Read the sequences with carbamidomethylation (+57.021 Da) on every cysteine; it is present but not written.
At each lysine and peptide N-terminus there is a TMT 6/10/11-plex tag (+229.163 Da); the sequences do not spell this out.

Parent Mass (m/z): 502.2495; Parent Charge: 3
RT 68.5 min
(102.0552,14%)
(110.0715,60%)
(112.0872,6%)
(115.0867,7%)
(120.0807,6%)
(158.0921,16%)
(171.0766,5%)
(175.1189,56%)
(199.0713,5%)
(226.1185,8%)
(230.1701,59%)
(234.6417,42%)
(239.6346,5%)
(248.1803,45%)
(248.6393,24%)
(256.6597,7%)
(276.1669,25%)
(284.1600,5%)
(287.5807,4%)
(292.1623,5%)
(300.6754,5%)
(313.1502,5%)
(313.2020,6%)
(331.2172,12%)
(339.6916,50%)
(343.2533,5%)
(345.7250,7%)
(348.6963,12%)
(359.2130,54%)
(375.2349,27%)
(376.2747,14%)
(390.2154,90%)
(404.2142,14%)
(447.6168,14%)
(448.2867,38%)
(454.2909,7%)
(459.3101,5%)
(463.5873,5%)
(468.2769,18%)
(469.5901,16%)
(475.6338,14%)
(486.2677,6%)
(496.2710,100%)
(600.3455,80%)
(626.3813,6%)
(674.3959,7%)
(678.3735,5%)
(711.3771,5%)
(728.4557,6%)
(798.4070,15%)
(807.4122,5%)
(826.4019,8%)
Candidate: EHLS[+79.9663]EPQSLR (99%)
Modifications: phosphorylation on S4
Monoisotopic mass: 1503.7286 Da
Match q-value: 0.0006
Protein match: Brefeldin A-inhibited guanine nucleotide-exchange protein 3 (Arfgef3, Q3UGY8)
Position in protein: 1963-1972
Protein's organism: Mus musculus
Neutral mass: 1503.727 Da
Order not shown by the fragments: L3-E5, P6-Q7, S8-L9
What each peak is: 102.0552 immonium E, 110.0715 immonium H, 112.0872 immonium R-NH3, 158.0921 y1-NH3, 175.1189 y1, 226.1185 internal-PQ, 230.1701 tag ion, 239.6346 b2-H2O²⁺, 248.6393 b2²⁺, 292.1623 y5-NH3²⁺, 300.6754 y5²⁺, 313.1502 internal-PQS, 331.2172 a1, 339.6916 b4-H3PO4²⁺, 359.2130 b1, 375.2349 y3, 404.2142 b5-H3PO4²⁺, 468.2769 a2, 469.5901 precursor-H3PO4³⁺, 486.2677 y4-NH3, 496.2710 b2, 600.3455 y5, 678.3735 b4-H3PO4, 711.3771 y6-H2O, 798.4070 y7-H3PO4, 807.4122 b5-H3PO4

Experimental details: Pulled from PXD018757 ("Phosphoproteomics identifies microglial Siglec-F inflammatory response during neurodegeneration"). Organism: Mus musculus. Conditions of this sample: method: TMT labelled, phosphopeptide enrichment, LC-MS/MS. The digest was prepared with trypsin. The fragmentation method was HCD.